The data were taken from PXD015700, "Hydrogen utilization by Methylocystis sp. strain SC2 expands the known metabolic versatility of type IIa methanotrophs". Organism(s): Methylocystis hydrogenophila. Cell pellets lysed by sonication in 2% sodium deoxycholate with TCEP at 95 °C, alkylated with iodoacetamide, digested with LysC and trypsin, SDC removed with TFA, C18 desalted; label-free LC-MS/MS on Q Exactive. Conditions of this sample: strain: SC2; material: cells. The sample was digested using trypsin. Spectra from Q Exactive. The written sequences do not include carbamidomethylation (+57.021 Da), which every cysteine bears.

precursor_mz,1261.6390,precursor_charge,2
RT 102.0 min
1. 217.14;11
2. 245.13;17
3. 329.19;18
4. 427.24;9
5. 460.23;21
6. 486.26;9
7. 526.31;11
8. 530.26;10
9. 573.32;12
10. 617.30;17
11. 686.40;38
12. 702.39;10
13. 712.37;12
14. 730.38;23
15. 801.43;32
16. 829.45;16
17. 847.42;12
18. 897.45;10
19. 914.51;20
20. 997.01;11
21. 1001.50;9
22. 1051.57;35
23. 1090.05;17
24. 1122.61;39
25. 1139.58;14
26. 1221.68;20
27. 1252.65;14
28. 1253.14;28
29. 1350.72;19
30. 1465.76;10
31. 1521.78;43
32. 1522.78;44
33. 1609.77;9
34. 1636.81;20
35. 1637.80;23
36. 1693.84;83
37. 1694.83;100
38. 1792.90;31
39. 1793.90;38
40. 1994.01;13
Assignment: MLVGESLVGDGNEVAHIDLIMGPR
Confidence: 99%
Not ruled out: n/a
Molecular formula: C108H180N30O35S2; Share of listed intensity explained: 88%; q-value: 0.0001; Source protein: 5,6,7,8-tetrahydromethanopterin hydro-lyase (fae, A0A3G8M6D2); Precursor neutral mass: 2521.263 Da; Order not shown by the fragments: M1-L2, G4-E5, G11-N12, G22-R24
Peaks accounted for:
329.19 y3
460.23 y4
573.32 y5
686.40 y6
801.43 y7
914.51 y8
1051.57 y9
1122.61 y10
1221.68 y11
1350.72 y12
1521.78 y14
1636.81 y15
1693.84 y16
847.42 y16++
1792.90 y17
997.01 y19++
1090.05 y21++
1139.58 y22++
245.13 b2
530.26 b5
617.30 b6
730.38 b7
829.45 b8
1001.50 b10
712.37 b7-H2O
217.14 a2
702.39 a7
1253.14 prec-NH3++
1522.78 y14 13C
1694.83 y16 13C
1793.90 y17 13C